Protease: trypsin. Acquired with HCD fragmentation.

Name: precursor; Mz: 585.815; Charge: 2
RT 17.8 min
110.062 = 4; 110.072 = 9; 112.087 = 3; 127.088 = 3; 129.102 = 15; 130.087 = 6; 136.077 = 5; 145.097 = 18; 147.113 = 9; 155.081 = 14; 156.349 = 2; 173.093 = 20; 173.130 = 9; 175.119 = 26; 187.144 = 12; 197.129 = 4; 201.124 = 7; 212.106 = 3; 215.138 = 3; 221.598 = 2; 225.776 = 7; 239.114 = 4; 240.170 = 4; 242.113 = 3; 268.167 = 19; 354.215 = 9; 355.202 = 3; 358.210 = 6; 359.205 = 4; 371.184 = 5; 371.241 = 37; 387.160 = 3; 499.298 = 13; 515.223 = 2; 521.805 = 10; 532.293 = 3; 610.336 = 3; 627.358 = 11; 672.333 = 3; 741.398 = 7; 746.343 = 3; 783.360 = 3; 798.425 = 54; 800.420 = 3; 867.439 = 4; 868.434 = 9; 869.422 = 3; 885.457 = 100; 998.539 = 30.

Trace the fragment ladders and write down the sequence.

The 2+ precursor ion, m/z 585.815, has neutral mass 1169.615 Da.

The y ladder begins at 19.018 (water plus a proton) and is read from the C-terminus:
y1 175.119: +156.101 = R
y3 371.241: +196.122 = a gap (could be P + V, in either order)
y4 499.298: +128.057 = Q
y5 627.358: +128.060 = Q
y6 741.398: +114.040 = N
y7 798.425: +57.027 = G
y8 885.457: +87.032 = S
y9 998.539: +113.082 = L/I
MH+ - last y ion: 172.08 = a gap (could be A + T, in either order)

b ladder, starting at 1.007 for a proton, read from the N-terminus:
b2 173.093: +172.086 = a gap (could be A + T, in either order)
b 672.333: +499.240 = a gap of unknown composition

Combined: [172.086 Da]LSGNQQ[196.122 Da]R. These steps give only the mass of each gap. L stands for leucine or isoleucine, which have the same mass.

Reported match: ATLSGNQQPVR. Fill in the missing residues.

The gap of 172.086 is AT, calculated 172.085.
The gap of 196.122 is PV, calculated 196.121.
Calculated mass 1169.615 Da; observed 1169.615 Da.

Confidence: 99%
Annotation: {"175.119": "y1", "371.241": "y3", "499.298": "y4", "627.358": "y5", "741.398": "y6", "798.425": "y7", "885.457": "y8", "998.539": "y9", "173.093": "b2", "672.333": "b7", "354.215": "y3-NH3", "610.336": "y5-NH3", "867.439": "y8-H2O", "868.434": "y8-NH3", "155.081": "b2-H2O", "268.167": "b3-H2O", "355.202": "b4-H2O", "783.360": "b8-NH3", "145.097": "a2", "173.130": "int(LS-CO)", "187.144": "int(TL-CO)", "197.129": "int(PV)", "201.124": "int(LS)", "215.138": "int(TL)", "387.160": "int(SGNQ)", "112.087": "immonium R-NH3"}